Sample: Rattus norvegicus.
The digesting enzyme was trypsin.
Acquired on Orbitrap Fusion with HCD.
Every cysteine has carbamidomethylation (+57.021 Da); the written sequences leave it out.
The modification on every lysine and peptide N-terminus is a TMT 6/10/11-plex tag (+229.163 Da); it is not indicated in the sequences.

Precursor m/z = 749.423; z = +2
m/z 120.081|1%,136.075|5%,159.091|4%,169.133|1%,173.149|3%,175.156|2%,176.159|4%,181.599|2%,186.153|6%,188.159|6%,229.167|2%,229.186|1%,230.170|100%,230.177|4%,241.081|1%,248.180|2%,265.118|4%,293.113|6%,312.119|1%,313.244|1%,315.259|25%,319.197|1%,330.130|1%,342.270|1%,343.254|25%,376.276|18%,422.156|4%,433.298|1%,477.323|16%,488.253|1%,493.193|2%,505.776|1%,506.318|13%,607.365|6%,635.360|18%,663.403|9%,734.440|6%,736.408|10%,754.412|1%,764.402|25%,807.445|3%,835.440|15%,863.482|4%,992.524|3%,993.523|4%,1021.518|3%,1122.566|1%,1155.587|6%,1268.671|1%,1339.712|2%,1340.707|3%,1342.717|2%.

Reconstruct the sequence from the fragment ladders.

A neutral mass of 1496.831 Da follows from the precursor at m/z 749.423 with charge 2+.

Here is the y series, read from the C-terminus and starting from water plus a proton (19.018):
y1 376.276: +357.258 = K(+229.16)
y2 477.323: +101.047 = T
y3 663.403: +186.080 = W
y4 734.440: +71.037 = A
y5 863.482: +129.042 = E
y6 992.524: +129.042 = E
y7 1155.587: +163.063 = Y
Beyond the last y ion, up to the whole peptide (MH+): 342.25 = L/I with the terminal +229.16

Here is the b series, read from the N-terminus and starting from a proton (1.007):
b1 343.254: +342.247 = L/I with the terminal +229.16
b2 506.318: +163.064 = Y
b3 635.360: +129.042 = E
b4 764.402: +129.042 = E
b5 835.440: +71.038 = A
b6 1021.518: +186.078 = W
b7 1122.566: +101.048 = T
Step from the final b ion to the whole peptide (MH+ - H2O): 357.26 = K(+229.16)

matched_peptide = IYEEAWTK; calculated_mass = 1496.828 Da. The steps do not tell L from I, so the letters chosen there are not shown by the ladders.

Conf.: secure
Ion assignments: y1 = 376.276 | y2 = 477.323 | y3 = 663.403 | y4 = 734.440 | y5 = 863.482 | y6 = 992.524 | y7 = 1155.587 | b1 = 343.254 | b2 = 506.318 | b3 = 635.360 | b4 = 764.402 | b5 = 835.440 | b6 = 1021.518 | b7 = 1122.566 | y6-NH3++ = 488.253 | a1 = 315.259 | a3 = 607.365 | a4 = 736.408 | a5 = 807.445 | a6 = 993.523 | YE-CO internal = 265.118 | YE internal = 293.113 | EEA-H2O internal = 312.119 | EEA internal = 330.130 | YEE internal = 422.156 | YEEA internal = 493.193 | imm(Y) = 136.075 | imm(W) = 159.091 | cleaved tag = 230.170